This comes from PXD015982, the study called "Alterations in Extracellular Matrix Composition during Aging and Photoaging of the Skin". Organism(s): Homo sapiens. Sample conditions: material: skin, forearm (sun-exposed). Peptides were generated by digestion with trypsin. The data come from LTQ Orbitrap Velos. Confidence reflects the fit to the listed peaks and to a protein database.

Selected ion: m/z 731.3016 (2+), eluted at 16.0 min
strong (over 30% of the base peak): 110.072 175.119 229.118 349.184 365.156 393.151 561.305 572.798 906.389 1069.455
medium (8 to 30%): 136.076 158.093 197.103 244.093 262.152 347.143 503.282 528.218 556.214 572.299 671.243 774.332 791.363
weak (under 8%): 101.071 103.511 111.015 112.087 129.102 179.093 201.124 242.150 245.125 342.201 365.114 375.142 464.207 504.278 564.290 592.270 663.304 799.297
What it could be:
* (-17.03)-QGSHYDQAQDSSR | 99%
PTMs: cyclisation to pyroglutamate on the N-terminus | Formula: C58H84N20O25 | Theoretical neutral mass: 1460.5916 Da | Matched intensity: 66% | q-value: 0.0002 | From protein: Filaggrin (FLG, P20930) | Order taken from the database: Q1-H4
Ions assigned: 365.16 a4, 110.07 imm(H), 393.15 b4, 906.39 y8, 349.18 y3, 1069.46 y9, 175.12 y1, 791.36 y7, 671.24 b6, 528.22 a5, 774.33 y7-17, 262.15 y2, 136.08 imm(Y), 556.21 b5, 158.09 y1-17, 244.09 internal-DQ, 799.30 b7, 663.30 y6, 375.14 b4-18, 592.27 y5, 464.21 y4, 101.07 imm(Q), 245.13 y2-17, 112.09 imm(R-17)